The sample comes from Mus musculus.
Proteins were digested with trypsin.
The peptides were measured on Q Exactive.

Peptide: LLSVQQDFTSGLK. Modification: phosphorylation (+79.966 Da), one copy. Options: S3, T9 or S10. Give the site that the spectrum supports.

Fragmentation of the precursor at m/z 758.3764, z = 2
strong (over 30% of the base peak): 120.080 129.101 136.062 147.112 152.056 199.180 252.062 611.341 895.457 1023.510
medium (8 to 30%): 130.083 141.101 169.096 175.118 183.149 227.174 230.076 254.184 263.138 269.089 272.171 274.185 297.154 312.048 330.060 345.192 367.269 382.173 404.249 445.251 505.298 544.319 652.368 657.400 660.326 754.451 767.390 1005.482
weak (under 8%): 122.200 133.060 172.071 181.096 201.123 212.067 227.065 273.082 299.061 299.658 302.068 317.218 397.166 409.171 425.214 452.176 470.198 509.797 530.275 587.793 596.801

Result: site S3, LLS(+79.97)VQQDFTSGLK. y5 at 505.298, y8 at 895.457 and y9 at 1023.510 can be explained by S3 but not by T9. Localization to S3 is in line with y4 at 404.249, y8 at 895.457 and y9 at 1023.510; localization to S10 is not.

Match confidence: 99%
Explained peaks: y1 +K (147.112) | y3 +GL (317.218) | y4 +S (404.249) | y5 +T (505.298) | y6 +F (652.368) | y7 +D (767.390) | y8 +Q (895.457) | y9 +Q (1023.510) | b2 +LL (227.174) | y1-H2O (129.101) | y9-H2O (1005.482) | a2 (199.180) | imm(F) (120.080)